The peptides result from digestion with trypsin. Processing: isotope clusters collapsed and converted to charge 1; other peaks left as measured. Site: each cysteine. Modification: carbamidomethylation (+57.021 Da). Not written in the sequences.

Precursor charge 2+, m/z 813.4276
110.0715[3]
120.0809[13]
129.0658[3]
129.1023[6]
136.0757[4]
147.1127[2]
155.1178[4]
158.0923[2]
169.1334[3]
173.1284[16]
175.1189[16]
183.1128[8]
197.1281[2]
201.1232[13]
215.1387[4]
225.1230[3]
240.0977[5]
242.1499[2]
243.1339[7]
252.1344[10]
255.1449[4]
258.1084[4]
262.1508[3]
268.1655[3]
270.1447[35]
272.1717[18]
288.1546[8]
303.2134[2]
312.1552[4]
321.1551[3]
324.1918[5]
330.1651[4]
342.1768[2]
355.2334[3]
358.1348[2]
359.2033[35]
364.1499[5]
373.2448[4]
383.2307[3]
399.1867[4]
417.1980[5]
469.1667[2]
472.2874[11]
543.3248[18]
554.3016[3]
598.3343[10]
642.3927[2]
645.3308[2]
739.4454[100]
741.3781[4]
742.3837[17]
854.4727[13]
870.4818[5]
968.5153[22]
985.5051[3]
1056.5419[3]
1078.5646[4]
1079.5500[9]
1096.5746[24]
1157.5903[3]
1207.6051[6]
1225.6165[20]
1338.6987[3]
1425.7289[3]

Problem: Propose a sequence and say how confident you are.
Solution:
#1 LSSLEQNDPVALSPR (99%)

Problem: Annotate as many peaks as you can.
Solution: 739.4454 [y7]; 359.2033 [y3]; 270.1447 [b3-18]; 1096.5746 [y10]; 968.5153 [y9]; 1225.6165 [y11]; 543.3248 [y5]; 272.1717 [y2]; 175.1189 [y1]; 173.1284 [a2]; 201.1232 [b2]; 854.4727 [y8]; 472.2874 [y4]; 1079.5500 [y10-17]; 288.1546 [b3]; 183.1128 [b2-18]; 243.1339 [int LE]; 1207.6051 [y11-18]; 240.0977 [int EQ-18]; 417.1980 [int SSLE]; 1078.5646 [y10-18]; 255.1449 [y2-17]; 258.1084 [int EQ]; 330.1651 [int SLE]; 312.1552 [int DPV]; 215.1387 [int LE-28]; 383.2307 [b4-18]; 225.1230 [int LE-18]; 1425.7289 [y13]; 169.1334 [int PV-28]; 268.1655 [int PVA]; 1338.6987 [y12]; 358.1348 [int QND]; 197.1281 [int PV]; 642.3927 [y6]; 342.1768 [y3-17]; 158.0923 [y1-17]

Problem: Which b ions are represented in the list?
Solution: b2 and b3.

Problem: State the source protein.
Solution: Centrosomin isoform X1 (LOC118273484, A0A9R0DAP8, Spodoptera frugiperda), residues 643 to 657; it is shared, with other genes numbering 1.